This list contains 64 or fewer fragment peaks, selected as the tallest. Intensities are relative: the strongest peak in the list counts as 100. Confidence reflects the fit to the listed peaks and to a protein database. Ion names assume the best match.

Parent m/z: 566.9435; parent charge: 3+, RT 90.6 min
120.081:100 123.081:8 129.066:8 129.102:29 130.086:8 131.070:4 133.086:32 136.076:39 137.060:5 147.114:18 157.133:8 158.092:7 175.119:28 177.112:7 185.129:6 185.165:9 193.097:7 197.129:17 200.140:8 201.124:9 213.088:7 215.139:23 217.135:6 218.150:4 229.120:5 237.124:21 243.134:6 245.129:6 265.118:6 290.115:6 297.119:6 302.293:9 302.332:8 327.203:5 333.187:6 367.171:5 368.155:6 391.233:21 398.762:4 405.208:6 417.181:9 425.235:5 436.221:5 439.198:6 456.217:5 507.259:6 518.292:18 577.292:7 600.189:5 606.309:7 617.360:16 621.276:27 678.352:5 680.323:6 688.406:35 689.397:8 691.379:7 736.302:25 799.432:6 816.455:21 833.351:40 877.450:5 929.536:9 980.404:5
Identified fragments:
175.119: y1 +R
333.187: y3 +AS
621.276: y5 +C[Carbamidomethyl]Q
736.302: y6 +D
833.351: y7 +P
417.181: y7++
265.118: b2 +TY
606.309: b5 +LDL
158.092: y1-NH3
237.124: a2
120.081: F immonium
136.076: Y immonium
Top hit: TYLDLIFPDC[Carbamidomethyl]QASR [firm]
PTMs: carbamidomethylation on C10 | Calculated mass: 1697.8083 Da | Mass error: +0.2 ppm | Explained intensity: 39% | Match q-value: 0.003 | Protein match: Transcobalamin-2 (Tcn2, O88968) | Protein positions: 303-316 | Precursor neutral mass: 1697.809 Da | Residues whose order the peaks leave open: T1-Y2, L3-L5, I6-F7, C10-Q11, A12-S13

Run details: Sample origin: Mus musculus. Sample conditions: material: prostate; treatment: untreated; time: 8 weeks. The protease here was trypsin. Tandem mass spectra were obtained on Q Exactive by means of HCD fragmentation.